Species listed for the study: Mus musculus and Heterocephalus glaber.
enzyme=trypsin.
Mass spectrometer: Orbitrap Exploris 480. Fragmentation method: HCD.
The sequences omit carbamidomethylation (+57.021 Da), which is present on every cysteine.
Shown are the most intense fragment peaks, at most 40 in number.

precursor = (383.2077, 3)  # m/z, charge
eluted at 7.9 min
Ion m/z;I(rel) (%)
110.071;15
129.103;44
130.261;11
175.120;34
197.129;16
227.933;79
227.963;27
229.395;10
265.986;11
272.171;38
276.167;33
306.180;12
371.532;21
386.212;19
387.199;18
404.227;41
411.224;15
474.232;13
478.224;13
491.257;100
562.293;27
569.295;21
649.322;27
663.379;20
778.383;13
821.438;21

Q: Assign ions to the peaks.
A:
- 175.120: y1
- 276.167: y2
- 386.212: y3-H2O
- 387.199: y3-NH3
- 404.227: y3
- 474.232: y4-NH3
- 491.257: y4
- 562.293: y5
- 569.295: b5-NH3
- 649.322: y6
- 778.383: y7

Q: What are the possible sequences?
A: QIKESASQTR
Confidence in the match: 99%
Runners-up: none in contention

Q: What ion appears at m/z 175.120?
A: m/z: 175.120 | Ion: y1 | Description: the last residue (R), charge 1+

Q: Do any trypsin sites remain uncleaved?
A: No cut occurred after K3, so the count is 1.

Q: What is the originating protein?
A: Cytokine receptor-like factor 3 (Crlf3, Q9Z2L7, Mus musculus), residues 43 to 52.